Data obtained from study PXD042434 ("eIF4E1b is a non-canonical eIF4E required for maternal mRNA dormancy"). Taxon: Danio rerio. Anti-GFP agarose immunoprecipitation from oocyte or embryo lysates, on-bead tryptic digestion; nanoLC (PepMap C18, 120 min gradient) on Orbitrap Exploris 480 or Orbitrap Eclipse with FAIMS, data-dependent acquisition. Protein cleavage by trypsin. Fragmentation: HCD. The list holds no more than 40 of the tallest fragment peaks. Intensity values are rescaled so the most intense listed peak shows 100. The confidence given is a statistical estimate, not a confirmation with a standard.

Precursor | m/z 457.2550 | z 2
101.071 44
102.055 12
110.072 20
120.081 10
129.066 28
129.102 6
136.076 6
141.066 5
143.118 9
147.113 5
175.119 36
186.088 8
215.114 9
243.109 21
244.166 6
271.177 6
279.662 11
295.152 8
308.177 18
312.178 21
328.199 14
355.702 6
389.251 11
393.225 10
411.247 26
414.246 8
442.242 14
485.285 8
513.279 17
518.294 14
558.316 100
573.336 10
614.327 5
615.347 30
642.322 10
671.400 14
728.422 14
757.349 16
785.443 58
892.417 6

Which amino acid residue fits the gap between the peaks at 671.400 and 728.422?
The peaks are 57.022 apart, matching glycine (G) with residue mass 57.021.

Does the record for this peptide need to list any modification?
No modifications to list.

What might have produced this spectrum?
1) GAGGIFVHR: 99%

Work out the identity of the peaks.
| m/z | ion |
|---|---|
| 101.071 | a2 |
| 110.072 | immonium H |
| 120.081 | immonium F |
| 129.066 | b2 |
| 175.119 | y1 |
| 186.088 | b3 |
| 215.114 | a4 |
| 243.109 | b4 |
| 279.662 | y4++ |
| 295.152 | y2-NH3 |
| 312.178 | y2 |
| 393.225 | y7++ |
| 411.247 | y3 |
| 558.316 | y4 |
| 671.400 | y5 |
| 728.422 | y6 |
| 785.443 | y7 |

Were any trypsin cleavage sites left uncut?
No, none.